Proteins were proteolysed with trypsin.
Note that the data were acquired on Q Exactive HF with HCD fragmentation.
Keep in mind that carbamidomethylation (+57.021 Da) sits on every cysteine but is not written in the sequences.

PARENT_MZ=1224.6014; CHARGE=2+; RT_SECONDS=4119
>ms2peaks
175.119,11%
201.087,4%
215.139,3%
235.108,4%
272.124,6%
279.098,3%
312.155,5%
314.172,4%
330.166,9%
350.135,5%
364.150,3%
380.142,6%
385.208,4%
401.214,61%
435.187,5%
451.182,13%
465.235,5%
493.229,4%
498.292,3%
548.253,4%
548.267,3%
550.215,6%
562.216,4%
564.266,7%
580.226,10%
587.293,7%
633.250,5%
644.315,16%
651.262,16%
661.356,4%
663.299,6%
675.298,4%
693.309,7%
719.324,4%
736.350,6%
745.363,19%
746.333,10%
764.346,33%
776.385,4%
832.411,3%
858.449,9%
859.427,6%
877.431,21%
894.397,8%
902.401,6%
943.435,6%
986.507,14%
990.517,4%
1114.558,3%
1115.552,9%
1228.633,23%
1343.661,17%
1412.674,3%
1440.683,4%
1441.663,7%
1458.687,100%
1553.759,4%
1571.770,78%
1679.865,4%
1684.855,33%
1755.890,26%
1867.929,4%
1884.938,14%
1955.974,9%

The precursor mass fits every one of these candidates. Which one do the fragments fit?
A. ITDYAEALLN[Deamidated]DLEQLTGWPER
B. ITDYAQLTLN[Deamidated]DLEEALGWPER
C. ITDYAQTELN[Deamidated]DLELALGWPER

ITDYAEALLN[Deamidated]DLEQLTGWPER, option A. In terms of matched b and y ions, the counts are 24 for A, 10 for B and 10 for C.

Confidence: 0.99
Peak labels: 175.119 [y1], 401.214 [y3], 587.293 [y4], 644.315 [y5], 745.363 [y6], 858.449 [y7], 986.507 [y8], 1115.552 [y9], 1228.633 [y10], 1343.661 [y11], 1458.687 [y12], 1571.770 [y13], 1684.855 [y14], 1755.890 [y15], 1884.938 [y16], 1955.974 [y17], 215.139 [b2], 330.166 [b3], 493.229 [b4], 564.266 [b5], 693.309 [b6], 764.346 [b7], 877.431 [b8], 990.517 [b9], 1440.683 [y12-H2O], 1441.663 [y12-NH3], 1553.759 [y13-H2O], 312.155 [b3-H2O], 675.298 [b6-H2O], 746.333 [b7-H2O], 859.427 [b8-H2O], 465.235 [a4], 736.350 [a7], 201.087 [internal AE], 235.108 [internal YA], 272.124 [internal AEA], 279.098 [internal DY], 314.172 [internal EAL], 350.135 [internal DYA], 364.150 [internal YAE], 380.142 [internal TDY], 385.208 [internal AEAL], 435.187 [internal YAEA], 451.182 [internal TDYA]